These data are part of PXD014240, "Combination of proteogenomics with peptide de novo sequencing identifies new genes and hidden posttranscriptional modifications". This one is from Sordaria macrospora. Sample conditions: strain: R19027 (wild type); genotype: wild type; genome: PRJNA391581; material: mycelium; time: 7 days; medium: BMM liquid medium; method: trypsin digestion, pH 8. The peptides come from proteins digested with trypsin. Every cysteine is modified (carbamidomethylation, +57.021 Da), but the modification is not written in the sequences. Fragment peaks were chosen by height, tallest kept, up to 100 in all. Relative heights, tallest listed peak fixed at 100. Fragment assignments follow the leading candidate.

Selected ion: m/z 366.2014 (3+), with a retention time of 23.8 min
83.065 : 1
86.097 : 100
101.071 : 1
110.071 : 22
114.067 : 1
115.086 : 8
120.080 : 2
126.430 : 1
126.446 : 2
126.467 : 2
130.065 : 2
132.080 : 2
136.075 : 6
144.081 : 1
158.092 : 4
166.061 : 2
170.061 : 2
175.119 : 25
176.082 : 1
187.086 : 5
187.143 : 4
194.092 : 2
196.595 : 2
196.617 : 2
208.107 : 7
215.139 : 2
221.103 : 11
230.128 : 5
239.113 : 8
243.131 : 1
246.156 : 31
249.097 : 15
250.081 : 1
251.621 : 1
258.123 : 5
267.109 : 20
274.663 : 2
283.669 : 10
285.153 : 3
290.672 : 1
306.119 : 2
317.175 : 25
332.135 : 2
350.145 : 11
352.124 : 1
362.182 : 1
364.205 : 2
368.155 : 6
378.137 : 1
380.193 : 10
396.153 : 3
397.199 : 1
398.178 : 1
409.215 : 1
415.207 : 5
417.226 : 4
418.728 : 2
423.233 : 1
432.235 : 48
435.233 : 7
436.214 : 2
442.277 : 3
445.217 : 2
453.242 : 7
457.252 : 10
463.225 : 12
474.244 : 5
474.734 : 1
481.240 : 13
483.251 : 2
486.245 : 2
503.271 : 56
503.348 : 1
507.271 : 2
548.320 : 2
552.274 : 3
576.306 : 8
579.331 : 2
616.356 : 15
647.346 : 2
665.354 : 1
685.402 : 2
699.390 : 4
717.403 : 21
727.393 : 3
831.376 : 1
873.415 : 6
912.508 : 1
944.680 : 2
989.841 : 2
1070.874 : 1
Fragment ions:
86.097  L/I immonium
110.071  H immonium
158.092  y1-NH3
175.119  y1
208.107  y3-NH3(2+)
215.139  a2
221.103  internal HT-H2O
230.128  internal AW-CO
239.113  internal HT
243.131  b2
246.156  y2
249.097  internal EH-H2O
258.123  internal AW
267.109  internal EH
350.145  internal EHT-H2O
362.182  b3-H2O
368.155  internal EHT
380.193  b3
415.207  y3-NH3
418.728  y7-H2O(2+)
423.233  internal HTIA
432.235  y3
453.242  a4
463.225  b4-H2O
481.240  b4
483.251  y8-H2O(2+)
486.245  y4-NH3
503.271  y4
616.356  y5
647.346  b6-H2O
665.354  b6
699.390  y6-H2O
717.403  y6
Best candidate: IEHTIAWAR
Conf.: firm, 99%
Chemical formula: C50H77N15O13
Monoisotopic mass: 1095.5825 Da
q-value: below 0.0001
Residues whose order the peaks leave open: I1-E2